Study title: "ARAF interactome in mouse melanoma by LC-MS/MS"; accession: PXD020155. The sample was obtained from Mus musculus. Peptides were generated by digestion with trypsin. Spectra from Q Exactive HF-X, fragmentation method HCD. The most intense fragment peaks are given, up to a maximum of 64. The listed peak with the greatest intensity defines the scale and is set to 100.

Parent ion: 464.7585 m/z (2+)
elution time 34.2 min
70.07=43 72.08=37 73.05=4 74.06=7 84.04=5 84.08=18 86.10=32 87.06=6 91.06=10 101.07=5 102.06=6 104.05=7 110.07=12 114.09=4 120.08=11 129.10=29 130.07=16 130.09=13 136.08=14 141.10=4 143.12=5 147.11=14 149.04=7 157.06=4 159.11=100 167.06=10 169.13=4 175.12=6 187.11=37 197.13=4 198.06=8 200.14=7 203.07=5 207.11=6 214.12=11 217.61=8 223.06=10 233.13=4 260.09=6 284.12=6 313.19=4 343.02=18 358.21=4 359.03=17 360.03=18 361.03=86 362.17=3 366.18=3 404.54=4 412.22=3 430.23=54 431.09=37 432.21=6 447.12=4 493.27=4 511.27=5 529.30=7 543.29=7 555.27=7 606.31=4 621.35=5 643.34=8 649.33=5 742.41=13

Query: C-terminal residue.
K, that is, lysine.

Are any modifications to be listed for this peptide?
Nope.

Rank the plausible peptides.
#1 SVVNVPGEK: 99%

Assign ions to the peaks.
y1 = 147.11 | y4 = 430.23 | y5 = 529.30 | y6 = 643.34 | y7 = 742.41 | b2 = 187.11 | y1-H2O = 129.10 | y1-NH3 = 130.09 | y4-H2O = 412.22 | a2 = 159.11 | internal PGE = 284.12 | internal VVN = 313.19 | imm. P = 70.07 | imm. V = 72.08 | imm. E-H2O = 84.04 | imm. K-NH3 = 84.08 | imm. N = 87.06 | imm. E = 102.06